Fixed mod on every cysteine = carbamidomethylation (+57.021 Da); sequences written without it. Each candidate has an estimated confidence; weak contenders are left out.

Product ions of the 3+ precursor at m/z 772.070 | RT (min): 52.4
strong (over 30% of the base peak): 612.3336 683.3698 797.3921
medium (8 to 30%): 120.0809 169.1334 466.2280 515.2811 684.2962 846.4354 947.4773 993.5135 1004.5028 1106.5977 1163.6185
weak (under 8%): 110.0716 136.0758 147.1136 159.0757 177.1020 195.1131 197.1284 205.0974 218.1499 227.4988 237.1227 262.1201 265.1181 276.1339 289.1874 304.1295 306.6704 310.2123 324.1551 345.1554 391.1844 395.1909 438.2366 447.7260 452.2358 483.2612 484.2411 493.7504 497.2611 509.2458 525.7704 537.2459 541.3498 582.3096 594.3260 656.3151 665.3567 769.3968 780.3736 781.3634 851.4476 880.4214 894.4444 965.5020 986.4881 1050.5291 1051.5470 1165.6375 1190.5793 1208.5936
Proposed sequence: LNDGHFIPVLGFGTYAPPEAAK [99%]
Monoisotopic mass: 2313.1794 Da
Intensity explained: 84%
Bond coverage: 15 of 21
Protein: NADP-dependent oxidoreductase domain-containing protein (LOC538060, A0ABI0NIP5)
Residues: 10-31
Protein's organism: Bos taurus
Measured neutral mass: 2313.188 Da
Order taken from the database: L1-H5, F6-I7, P18-E19
Identified fragments: y6 at 612.33, b7 at 797.39, y7 at 683.37, F immonium at 120.08, b9 at 993.51, b11 at 1163.62, y8 at 846.44, y10 at 1004.50, y5 at 515.28, int(PPEAA) at 466.23, b10 at 1106.60, int(PV-CO) at 169.13, y9 at 947.48, Y immonium at 136.08, b5 at 537.25, int(PV) at 197.13, y6-H2O at 594.33, a7 at 769.40, int(GF-CO) at 177.10, int(GF) at 205.10, y10-H2O at 986.49, int(PPE) at 324.16, b8²⁺ at 447.73, int(APPE) at 395.19, y12 at 1208.59, y3 at 289.19, int(TY-CO) at 237.12, y12-H2O at 1190.58, b11²⁺ at 582.31, y6²⁺ at 306.67, y10-H2O²⁺ at 493.75, b7-NH3 at 780.37, b9²⁺ at 497.26, b8 at 894.44, a5 at 509.25, y1 at 147.11, y2 at 218.15, H immonium at 110.07, int(TY) at 265.12, int(IPV) at 310.21, int(GFG) at 262.12, int(PP) at 195.11, int(GT) at 159.08, y7-H2O at 665.36

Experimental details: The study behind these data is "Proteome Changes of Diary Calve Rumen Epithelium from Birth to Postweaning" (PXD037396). Source species: Bos taurus. Conditions of this sample: strain: Holstein; material: rumen epithelium. Enzymatic digestion was performed using trypsin. Spectra were acquired by HCD fragmentation; the instrument was Q Exactive HF.